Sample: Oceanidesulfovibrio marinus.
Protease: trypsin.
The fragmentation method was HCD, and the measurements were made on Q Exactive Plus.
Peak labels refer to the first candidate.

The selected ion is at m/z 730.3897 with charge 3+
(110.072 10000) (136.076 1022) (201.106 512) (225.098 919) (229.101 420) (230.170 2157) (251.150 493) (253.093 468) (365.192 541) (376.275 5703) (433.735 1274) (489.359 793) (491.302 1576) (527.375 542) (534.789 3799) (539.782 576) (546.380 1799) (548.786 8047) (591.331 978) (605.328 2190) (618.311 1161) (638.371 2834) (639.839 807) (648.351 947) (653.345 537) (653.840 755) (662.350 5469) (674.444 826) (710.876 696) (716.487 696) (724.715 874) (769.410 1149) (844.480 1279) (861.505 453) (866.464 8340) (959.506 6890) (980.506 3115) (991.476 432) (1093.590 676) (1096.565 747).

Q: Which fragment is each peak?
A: y1 +K[TMT6plex] at 376.275; y2 +D at 491.302; y3 +F at 638.371; y4 +M at 769.410; y5 +P at 866.464; y5++ at 433.735; y6 +N at 980.506; y7 +L at 1093.590; b3 +[TMT6plex]-MQE at 618.311; b5 +LL at 844.480; b6 +D at 959.506; b7 +H at 1096.565; b7++ at 548.786; b8++ +L at 605.328; b9++ +N at 662.350; b10++ +P at 710.876; b7-H2O++ at 539.782; b9-H2O++ at 653.345; b9-NH3++ at 653.840; precursor-NH3+++ at 724.715; internal PM-CO at 201.106; internal DH-CO at 225.098; internal PM at 229.101; internal HL at 251.150; internal DH at 253.093; internal HLN at 365.192; H immonium at 110.072; tag ion at 230.170

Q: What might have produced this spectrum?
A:
1) [TMT6plex]-MQELLDHLNPMFDK[TMT6plex]: high, 99%
Likely co-fragmented peptide: [TMT6plex]-IAIFYENNDYGIGLK[TMT6plex], charge 3, m/z 730.08; its peaks: y2 at 489.359; b3 at 527.375; y3 at 546.380; b4 at 674.444; y5 at 716.487